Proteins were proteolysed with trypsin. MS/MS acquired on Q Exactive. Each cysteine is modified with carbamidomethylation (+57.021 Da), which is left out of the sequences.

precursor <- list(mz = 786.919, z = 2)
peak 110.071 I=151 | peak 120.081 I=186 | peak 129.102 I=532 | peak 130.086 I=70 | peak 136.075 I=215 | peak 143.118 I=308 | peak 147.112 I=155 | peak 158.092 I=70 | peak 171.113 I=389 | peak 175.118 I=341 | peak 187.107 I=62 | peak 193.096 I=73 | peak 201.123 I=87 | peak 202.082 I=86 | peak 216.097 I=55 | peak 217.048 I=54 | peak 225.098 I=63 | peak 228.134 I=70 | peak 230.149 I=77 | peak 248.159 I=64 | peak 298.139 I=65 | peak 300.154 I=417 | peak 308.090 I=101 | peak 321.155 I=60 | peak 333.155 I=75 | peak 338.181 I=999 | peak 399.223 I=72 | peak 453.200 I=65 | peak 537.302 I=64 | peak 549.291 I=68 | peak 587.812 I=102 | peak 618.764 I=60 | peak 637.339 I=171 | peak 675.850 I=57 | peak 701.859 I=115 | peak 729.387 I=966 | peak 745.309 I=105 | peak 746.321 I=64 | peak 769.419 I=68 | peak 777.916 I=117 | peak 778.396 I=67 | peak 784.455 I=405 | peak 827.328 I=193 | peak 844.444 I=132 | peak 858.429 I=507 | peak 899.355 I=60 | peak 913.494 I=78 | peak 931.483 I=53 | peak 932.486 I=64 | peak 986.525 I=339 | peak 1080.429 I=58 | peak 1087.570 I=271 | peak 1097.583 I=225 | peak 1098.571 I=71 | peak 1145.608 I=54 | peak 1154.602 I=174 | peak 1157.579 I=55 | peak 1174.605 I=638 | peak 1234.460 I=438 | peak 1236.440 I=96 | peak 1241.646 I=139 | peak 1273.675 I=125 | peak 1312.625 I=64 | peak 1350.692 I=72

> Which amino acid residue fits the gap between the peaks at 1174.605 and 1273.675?
The gap comes to 99.070. The residue that fits is valine (V), residue mass 99.068.

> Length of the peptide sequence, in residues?
14 residues long.

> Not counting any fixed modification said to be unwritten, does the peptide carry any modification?
No reportable modification.

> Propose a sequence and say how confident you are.
GLEVSTKEPSLQER (0.99)

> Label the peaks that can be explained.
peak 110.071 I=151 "none" | peak 120.081 I=186 "none" | peak 129.102 I=532 "none" | peak 130.086 I=70 "none" | peak 136.075 I=215 "none" | peak 143.118 I=308 "a2" | peak 147.112 I=155 "none" | peak 158.092 I=70 "y1-NH3" | peak 171.113 I=389 "b2" | peak 175.118 I=341 "y1" | peak 187.107 I=62 "VS internal" | peak 193.096 I=73 "none" | peak 201.123 I=87 "SL internal" | peak 202.082 I=86 "none" | peak 216.097 I=55 "none" | peak 217.048 I=54 "none" | peak 225.098 I=63 "none" | peak 228.134 I=70 "none" | peak 230.149 I=77 "TK internal" | peak 248.159 I=64 "none" | peak 298.139 I=65 "none" | peak 300.154 I=417 "b3" | peak 308.090 I=101 "none" | peak 321.155 I=60 "none" | peak 333.155 I=75 "none" | peak 338.181 I=999 "none" | peak 399.223 I=72 "b4" | peak 453.200 I=65 "none" | peak 537.302 I=64 "none" | peak 549.291 I=68 "none" | peak 587.812 I=102 "none" | peak 618.764 I=60 "none" | peak 637.339 I=171 "y11++" | peak 675.850 I=57 "none" | peak 701.859 I=115 "y12++" | peak 729.387 I=966 "y6" | peak 745.309 I=105 "none" | peak 746.321 I=64 "none" | peak 769.419 I=68 "none" | peak 777.916 I=117 "none" | peak 778.396 I=67 "parent-NH3++" | peak 784.455 I=405 "none" | peak 827.328 I=193 "none" | peak 844.444 I=132 "b8" | peak 858.429 I=507 "y7" | peak 899.355 I=60 "none" | peak 913.494 I=78 "none" | peak 931.483 I=53 "none" | peak 932.486 I=64 "none" | peak 986.525 I=339 "y8" | peak 1080.429 I=58 "none" | peak 1087.570 I=271 "y9" | peak 1097.583 I=225 "none" | peak 1098.571 I=71 "none" | peak 1145.608 I=54 "none" | peak 1154.602 I=174 "none" | peak 1157.579 I=55 "y10-NH3" | peak 1174.605 I=638 "y10" | peak 1234.460 I=438 "none" | peak 1236.440 I=96 "none" | peak 1241.646 I=139 "none" | peak 1273.675 I=125 "y11" | peak 1312.625 I=64 "none" | peak 1350.692 I=72 "none"

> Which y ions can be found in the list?
y1, y6, y7, y8, y9, y10, y11 and y12.

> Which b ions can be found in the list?
b2, b3, b4 and b8.

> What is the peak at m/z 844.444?
Assignment for m/z 844.444: b8, i.e. the first 8 residues (GLEVSTKE), charge 1+.

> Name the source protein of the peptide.
Si:dkeyp-77h1.4 (si:dkeyp-77h1.4, A0ACD6B6G4), residues 403 to 416.